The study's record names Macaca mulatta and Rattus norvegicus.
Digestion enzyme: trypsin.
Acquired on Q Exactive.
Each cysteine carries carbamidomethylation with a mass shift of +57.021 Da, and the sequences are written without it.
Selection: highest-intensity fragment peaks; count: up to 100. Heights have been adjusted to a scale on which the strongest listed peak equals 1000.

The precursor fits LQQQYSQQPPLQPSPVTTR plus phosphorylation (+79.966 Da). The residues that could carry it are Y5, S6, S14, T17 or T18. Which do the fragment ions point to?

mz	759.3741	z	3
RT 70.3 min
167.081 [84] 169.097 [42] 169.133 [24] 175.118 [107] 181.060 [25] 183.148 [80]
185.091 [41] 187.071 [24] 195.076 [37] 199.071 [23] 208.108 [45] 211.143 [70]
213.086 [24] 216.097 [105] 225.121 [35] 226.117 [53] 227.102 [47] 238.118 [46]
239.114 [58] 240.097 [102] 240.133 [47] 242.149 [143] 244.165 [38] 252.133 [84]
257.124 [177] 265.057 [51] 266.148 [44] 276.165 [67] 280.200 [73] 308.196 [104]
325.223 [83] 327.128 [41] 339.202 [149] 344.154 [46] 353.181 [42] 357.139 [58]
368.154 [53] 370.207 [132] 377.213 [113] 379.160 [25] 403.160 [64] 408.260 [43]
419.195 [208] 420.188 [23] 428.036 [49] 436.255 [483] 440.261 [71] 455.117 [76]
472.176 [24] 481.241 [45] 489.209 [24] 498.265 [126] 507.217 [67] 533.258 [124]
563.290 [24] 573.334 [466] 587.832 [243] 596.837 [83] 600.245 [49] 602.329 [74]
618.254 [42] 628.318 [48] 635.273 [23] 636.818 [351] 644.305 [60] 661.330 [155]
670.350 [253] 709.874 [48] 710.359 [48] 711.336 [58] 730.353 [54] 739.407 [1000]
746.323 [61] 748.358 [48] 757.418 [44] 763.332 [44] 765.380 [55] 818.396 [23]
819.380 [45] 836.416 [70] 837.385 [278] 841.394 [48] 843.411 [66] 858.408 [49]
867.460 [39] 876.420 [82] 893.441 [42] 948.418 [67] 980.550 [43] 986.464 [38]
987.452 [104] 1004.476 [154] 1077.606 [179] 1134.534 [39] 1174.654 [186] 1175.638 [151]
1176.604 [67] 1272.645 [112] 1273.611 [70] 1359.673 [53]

The observation of y3 at 377.213 and y5 at 573.334 is consistent with S14 and inconsistent with T17. What is seen for y2 at 276.165, y3 at 377.213 and y5 at 573.334 fits S14 and does not fit T18. The site that agrees with y7 2+ at 419.195, y11 2+ at 636.818 and y7 at 837.385 is S14 and not S6. Modified at S14: LQQQYSQQPPLQPS[+79.9663]PVTTR.

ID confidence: almost certain, 99%
Matched peaks:
175.118 y1
183.148 internal PL-CO
211.143 internal PL
216.097 internal SQ
225.121 b2-NH3
226.117 internal QP
242.149 b2
257.124 internal QQ
265.057 internal PS[+79.9663]
276.165 y2
308.196 internal PPL
339.202 internal PLQ
344.154 internal SQQ
353.181 b3-NH3
370.207 b3
377.213 y3
379.160 internal QYS
419.195 y7 2+
420.188 internal QQY
436.255 internal QPPL
481.241 b4-NH3
498.265 b4
507.217 internal QQYS
573.334 y5
587.832 y11-H3PO4 2+
636.818 y11 2+
644.305 b5-NH3
661.330 b5
730.353 b6-H2O
739.407 y7-H3PO4
748.358 b6
819.380 y7-H2O
837.385 y7
858.408 b7-H2O
867.460 y8-H3PO4
876.420 b7
948.418 y8-NH3
980.550 y9-H3PO4
986.464 b8-H2O
987.452 b8-NH3
1004.476 b8
1077.606 y10-H3PO4
1174.654 y11-H3PO4